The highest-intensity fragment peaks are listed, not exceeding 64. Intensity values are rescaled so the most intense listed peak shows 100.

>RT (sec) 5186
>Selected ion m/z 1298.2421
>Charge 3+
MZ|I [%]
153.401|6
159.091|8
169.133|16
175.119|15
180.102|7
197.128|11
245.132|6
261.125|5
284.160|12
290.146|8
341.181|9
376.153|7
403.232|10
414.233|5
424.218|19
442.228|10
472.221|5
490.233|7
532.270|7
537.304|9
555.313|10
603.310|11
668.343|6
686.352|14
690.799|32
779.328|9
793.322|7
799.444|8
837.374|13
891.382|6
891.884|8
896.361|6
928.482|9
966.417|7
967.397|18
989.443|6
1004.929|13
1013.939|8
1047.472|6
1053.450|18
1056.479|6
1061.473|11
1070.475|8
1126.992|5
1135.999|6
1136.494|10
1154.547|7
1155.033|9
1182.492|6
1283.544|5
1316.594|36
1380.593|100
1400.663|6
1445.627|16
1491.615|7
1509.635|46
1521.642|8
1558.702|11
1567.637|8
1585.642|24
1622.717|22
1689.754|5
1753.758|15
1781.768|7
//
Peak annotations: W immonium at 159.09; int PV-CO at 169.13; y1 at 175.12; int PV at 197.13; b2 at 245.13; int PVS at 284.16; y2 at 290.15; int PVSG at 341.18; y3 at 403.23; int PVSGT at 442.23; y4 at 532.27; int PVSGTL at 555.31; y5 at 603.31; y12^2 at 690.80; b13^2 at 793.32; y7 at 837.37; b15^2 at 891.38; b15^2 M+1 at 891.88; y8 at 966.42; b18-H2O^2 at 1004.93; b18^2 at 1013.94; y19-H2O^2 at 1047.47; y9 at 1053.45; y19^2 at 1056.48; b19-H2O^2 at 1061.47; b19^2 at 1070.48; b20-H2O^2 at 1126.99; b20^2 at 1136.00; b20^2 M+1 at 1136.49; y21^2 at 1154.55; y10 at 1182.49; y11 at 1283.54; y12-CH4SO at 1316.59; y12 at 1380.59; y13-H2O at 1491.62; y13 at 1509.64; b13-H2O at 1567.64; b13 at 1585.64; y14 at 1622.72; y15-CH4SO at 1689.75; y15 at 1753.76; b15 at 1781.77
Putative peptide: LMDYGYHAPTMSW(+31.99)PVSGTLMIEPTESESM(+15.99)AELDR
Confidence: 45%
Could also be: LMDYGYHAPTM(+31.99)SWPVSGTLMIEPTESESM(+15.99)AELDR (35%); anything else (20%)
The doubt is over which residue is modified.
Organism: Marchantia polymorpha

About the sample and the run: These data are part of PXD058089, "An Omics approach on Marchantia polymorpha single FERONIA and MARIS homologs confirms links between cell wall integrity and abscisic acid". Organism of origin: Marchantia polymorpha. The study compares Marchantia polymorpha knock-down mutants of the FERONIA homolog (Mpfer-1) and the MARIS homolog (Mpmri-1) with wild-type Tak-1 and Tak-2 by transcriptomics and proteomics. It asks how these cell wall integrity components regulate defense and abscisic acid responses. The sample: run type: fraction series; material: thallus with rhizoids; pooled conditions: Tak-1, Tak-2, Mpfer-1, Mpmri-1; extract: strong cation exchange fractionation; fraction: SCX fraction 7. For digestion, trypsin was used. The mass spectrometer used was Q Exactive Plus, with HCD as the fragmentation method.